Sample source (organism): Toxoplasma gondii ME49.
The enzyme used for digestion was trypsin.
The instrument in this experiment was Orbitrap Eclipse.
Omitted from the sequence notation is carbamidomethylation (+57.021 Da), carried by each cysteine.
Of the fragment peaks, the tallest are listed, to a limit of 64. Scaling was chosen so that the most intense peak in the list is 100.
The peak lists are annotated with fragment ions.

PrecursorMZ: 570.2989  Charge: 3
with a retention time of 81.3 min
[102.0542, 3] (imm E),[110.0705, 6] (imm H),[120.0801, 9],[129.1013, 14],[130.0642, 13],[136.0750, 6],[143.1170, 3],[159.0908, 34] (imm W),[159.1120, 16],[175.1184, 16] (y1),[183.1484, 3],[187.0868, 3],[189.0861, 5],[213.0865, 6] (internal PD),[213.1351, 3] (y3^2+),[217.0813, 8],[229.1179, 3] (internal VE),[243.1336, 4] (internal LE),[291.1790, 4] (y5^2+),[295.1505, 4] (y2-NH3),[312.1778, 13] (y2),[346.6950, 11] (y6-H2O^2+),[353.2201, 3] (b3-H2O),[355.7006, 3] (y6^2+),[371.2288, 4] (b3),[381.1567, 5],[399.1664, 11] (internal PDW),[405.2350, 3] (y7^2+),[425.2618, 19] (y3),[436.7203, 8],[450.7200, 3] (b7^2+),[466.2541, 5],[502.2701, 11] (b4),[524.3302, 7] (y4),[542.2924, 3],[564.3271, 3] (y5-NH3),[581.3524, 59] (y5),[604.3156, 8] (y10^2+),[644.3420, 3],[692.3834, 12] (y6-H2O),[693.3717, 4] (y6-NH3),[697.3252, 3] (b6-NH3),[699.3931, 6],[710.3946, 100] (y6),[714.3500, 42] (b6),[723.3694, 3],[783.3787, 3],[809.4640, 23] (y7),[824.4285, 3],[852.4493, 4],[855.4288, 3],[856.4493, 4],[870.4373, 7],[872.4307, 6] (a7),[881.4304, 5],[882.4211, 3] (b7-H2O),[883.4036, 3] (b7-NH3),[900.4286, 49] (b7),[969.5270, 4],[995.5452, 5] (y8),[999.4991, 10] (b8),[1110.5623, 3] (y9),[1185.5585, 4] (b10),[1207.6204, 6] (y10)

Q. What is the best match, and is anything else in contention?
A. KLEMPDWVEGVIHR
Est. probability: 0.99

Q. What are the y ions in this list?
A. y1, y2, y3, y4, y5, y6, y7, y8, y9 and y10.

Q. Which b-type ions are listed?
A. b3, b4, b6, b7, b8 and b10.

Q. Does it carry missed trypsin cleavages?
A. Cleavage was missed after K1, for a total of 1.